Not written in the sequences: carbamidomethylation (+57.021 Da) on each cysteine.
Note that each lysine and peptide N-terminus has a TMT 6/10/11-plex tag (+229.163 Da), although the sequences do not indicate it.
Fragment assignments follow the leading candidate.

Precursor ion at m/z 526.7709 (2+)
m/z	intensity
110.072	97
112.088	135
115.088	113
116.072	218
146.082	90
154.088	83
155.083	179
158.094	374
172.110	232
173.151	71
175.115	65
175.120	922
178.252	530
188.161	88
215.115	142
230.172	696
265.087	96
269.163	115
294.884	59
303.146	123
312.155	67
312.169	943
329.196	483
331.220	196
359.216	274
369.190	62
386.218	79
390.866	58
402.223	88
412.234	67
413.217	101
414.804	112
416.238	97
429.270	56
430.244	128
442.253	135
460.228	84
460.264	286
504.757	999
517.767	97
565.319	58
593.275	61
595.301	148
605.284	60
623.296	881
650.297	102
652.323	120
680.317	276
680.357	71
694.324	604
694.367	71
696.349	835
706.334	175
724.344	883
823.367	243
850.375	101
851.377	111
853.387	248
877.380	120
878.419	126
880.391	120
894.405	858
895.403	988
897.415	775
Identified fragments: {"175.120": "y1 +R", "329.196": "y3 +PG", "430.244": "y4 +T", "593.275": "y5 +M[Dioxidation]", "694.324": "y6 +T", "359.216": "b1 +E", "460.264": "b2 +T", "623.296": "b3 +M[Dioxidation]", "724.344": "b4 +T", "878.419": "b6 +PG", "158.094": "y1-NH3", "215.115": "y2-NH3", "312.169": "y3-NH3", "412.234": "y4-H2O", "413.217": "y4-NH3", "442.253": "b2-H2O", "605.284": "b3-H2O", "706.334": "b4-H2O", "331.220": "a1", "595.301": "a3", "696.349": "a4", "517.767": "prec-H2O++", "155.083": "internal PG", "265.087": "internal TM[Dioxidation]", "112.088": "immonium R-NH3", "230.172": "whole tag"}
Potential peptides:
1) ETM[Dioxidation]TPGR (prob. 90%)
Modified residues: dioxidation on M3; Formula: C39[13C]4H74N11[15N]O16S; Calculated monoisotopic mass: 1051.5171 Da; Mass error: +9.6 ppm; Bonds covered: 5 of 6; Species: Desulfitobacterium hafniense; Measured neutral mass: 1051.527 Da

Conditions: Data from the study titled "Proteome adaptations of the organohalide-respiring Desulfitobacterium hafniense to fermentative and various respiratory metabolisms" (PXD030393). The biological source of the sample is Desulfitobacterium hafniense DCB-2. Digestion protease: trypsin. Acquired on Orbitrap Fusion Lumos with HCD.